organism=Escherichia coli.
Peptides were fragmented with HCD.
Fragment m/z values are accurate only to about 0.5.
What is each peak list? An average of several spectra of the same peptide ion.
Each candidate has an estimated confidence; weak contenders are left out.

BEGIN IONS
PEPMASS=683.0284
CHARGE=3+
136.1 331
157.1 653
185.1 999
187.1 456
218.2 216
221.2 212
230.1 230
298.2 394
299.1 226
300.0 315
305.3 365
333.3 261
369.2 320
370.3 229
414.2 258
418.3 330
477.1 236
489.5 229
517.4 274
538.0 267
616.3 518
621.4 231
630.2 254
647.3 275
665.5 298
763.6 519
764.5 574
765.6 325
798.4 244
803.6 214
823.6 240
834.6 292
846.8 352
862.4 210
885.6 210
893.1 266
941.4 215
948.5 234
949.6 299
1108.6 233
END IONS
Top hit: AILALSDNDADNAFVVLSAK [99%]
Mods: none
Formula: C90H147N23O31
Calculated monoisotopic mass: 2046.0633 Da
Intensity explained: 42%
Source protein: Voltage-gated potassium channel Kch (kch, P31069)
Residues: 314-333
Taxon: Escherichia coli
Fragment ions: 218.2 y2 +AK | 305.3 y3 +S | 418.3 y4 +L | 517.4 y5 +V | 616.3 y6 +V | 763.6 y7 +F | 834.6 y8 +A | 948.5 y9 +N | 185.1 b2 +AI | 298.2 b3 +L | 369.2 b4 +A | 798.4 b8 | 157.1 a2